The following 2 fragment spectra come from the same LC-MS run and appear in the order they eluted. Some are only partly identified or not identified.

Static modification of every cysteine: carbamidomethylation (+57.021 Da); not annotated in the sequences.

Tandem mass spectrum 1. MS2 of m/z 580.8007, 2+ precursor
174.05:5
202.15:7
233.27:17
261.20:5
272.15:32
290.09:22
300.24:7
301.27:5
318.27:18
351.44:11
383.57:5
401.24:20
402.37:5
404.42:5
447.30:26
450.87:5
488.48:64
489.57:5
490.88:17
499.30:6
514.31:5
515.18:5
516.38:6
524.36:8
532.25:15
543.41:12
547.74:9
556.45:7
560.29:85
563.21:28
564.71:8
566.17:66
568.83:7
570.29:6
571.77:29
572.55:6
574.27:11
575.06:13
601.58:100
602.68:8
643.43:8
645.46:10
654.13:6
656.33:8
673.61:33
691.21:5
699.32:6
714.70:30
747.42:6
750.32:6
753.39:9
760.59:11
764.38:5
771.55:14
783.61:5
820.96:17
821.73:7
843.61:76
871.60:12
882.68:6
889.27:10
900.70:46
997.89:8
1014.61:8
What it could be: {"W(diox)VEILSEPR": "90%"}
Precursor mass error: -0.4 ppm; Share of listed intensity explained: 53%; Backbone bonds with an ion: 6 of 8
Labelled peaks: y(2) (272.15) | b(2)-H2O (300.24) | b(2) (318.27) | y(3) (401.24) | y(3) M+1 (402.37) | b(3) (447.30) | y(4) (488.48) | y(4) M+1 (489.57) | b(4) (560.29) | precursor-H2O 2+ (571.77) | y(5) (601.58) | y(5) M+1 (602.68) | a(5) (645.46) | b(5) (673.61) | y(6) (714.70) | b(6) (760.59) | y(7) (843.61) | b(7)-H2O (871.60)

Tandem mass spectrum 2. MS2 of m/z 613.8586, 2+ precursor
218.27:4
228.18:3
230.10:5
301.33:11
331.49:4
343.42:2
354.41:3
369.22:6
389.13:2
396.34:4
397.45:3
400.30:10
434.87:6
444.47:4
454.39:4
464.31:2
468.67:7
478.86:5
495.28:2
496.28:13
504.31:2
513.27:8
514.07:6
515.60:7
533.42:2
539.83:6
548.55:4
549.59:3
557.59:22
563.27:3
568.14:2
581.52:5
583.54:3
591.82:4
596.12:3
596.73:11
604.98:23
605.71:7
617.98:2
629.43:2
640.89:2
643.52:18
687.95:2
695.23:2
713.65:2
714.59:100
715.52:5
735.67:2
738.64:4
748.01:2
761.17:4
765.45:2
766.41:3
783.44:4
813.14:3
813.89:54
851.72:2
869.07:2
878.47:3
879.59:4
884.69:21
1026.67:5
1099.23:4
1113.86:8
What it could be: {"INN(deam)AVAQALLAK": "65%", "IN(deam)NAVAQALLAK": "35%"}
Labelled peaks, assuming the first: y(2) (218.27) | b(2) (228.18) | y(3) (331.49) | b(3) (343.42) | b(4)-H2O (396.34) | y(4) (444.47) | b(5)-NH3 (496.28) | b(5) (513.27) | y(5) (515.60) | y(11) 2+ (557.59) | precursor-H2O 2+ (604.98) | y(6) (643.52) | y(7) (714.59) | y(7) M+1 (715.52) | b(8)-H2O (765.45) | b(8)-NH3 (766.41) | b(8) (783.44) | y(8) (813.89) | b(9)-NH3 (879.59) | y(9) (884.69) | y(11) (1113.86)

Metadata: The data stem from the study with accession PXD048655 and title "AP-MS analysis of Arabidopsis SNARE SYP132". The sample was prepared from Arabidopsis thaliana. Experimental condition: material: plasma membrane fraction, GFP-trap co-immunoprecipitate. Proteolysis was carried out with trypsin. Recorded with CID fragmentation (instrument: LTQ Orbitrap Elite). Low-resolution MS/MS; allow 0.5 m/z on fragment masses.